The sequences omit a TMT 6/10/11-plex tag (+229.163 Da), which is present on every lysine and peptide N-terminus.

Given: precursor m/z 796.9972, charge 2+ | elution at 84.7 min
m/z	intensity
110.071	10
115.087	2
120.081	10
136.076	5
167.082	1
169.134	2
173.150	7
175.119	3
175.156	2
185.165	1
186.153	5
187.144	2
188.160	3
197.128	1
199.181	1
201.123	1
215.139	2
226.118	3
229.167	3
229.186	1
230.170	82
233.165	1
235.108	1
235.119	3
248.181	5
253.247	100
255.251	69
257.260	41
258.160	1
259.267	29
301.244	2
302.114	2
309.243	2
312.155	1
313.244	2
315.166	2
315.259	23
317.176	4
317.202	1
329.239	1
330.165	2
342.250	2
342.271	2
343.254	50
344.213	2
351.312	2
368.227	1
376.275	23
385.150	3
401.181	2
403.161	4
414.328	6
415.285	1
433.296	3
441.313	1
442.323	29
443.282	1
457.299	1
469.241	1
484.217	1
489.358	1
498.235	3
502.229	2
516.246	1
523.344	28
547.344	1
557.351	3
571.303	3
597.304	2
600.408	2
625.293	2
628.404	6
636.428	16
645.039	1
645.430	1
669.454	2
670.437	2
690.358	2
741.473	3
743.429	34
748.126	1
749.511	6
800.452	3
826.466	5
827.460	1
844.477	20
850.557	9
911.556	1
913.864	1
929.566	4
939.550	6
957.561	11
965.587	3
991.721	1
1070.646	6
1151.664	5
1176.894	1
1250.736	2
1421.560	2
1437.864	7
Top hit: LVWDTIIFK (near certain)
Molecular formula: C73[13C]8H127N13[15N]2O17
Calculated monoisotopic mass: 1591.9743 Da
Error: +3.5 ppm
Bond coverage: 8 of 8
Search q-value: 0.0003
Protein match: Long chain acyl-CoA synthetase 8 (KIW84_053074, A0A9D4WRR2)
Protein positions: 434-442
Protein's organism: Pisum sativum
Stretches of unproven order: none
Interpreted peaks: imm. F = 120.081 | whole tag = 230.170 | DTI-H2O internal = 312.155 | a1 = 315.259 | DTI internal = 330.165 | b1 = 343.254 | y1 = 376.275 | WDT-H2O internal = 385.150 | VWD internal = 401.181 | WDT internal = 403.161 | a2 = 414.328 | b2 = 442.323 | VWDT internal = 502.229 | WDTI internal = 516.246 | y2 = 523.344 | a3 = 600.408 | b3 = 628.404 | y3 = 636.428 | b4 = 743.429 | y4 = 749.511 | b5-H2O = 826.466 | b5 = 844.477 | y5 = 850.557 | a6 = 929.566 | b6-H2O = 939.550 | b6 = 957.561 | y6 = 965.587 | b7 = 1070.646 | y7 = 1151.664 | y8 = 1250.736

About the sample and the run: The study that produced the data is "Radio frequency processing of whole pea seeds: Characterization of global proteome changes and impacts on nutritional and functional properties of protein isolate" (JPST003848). Sample organism: Lathyrus oleraceus subsp. oleraceus. Sample details: material: seed protein isolate. Proteins were digested with trypsin. Spectra from Q Exactive.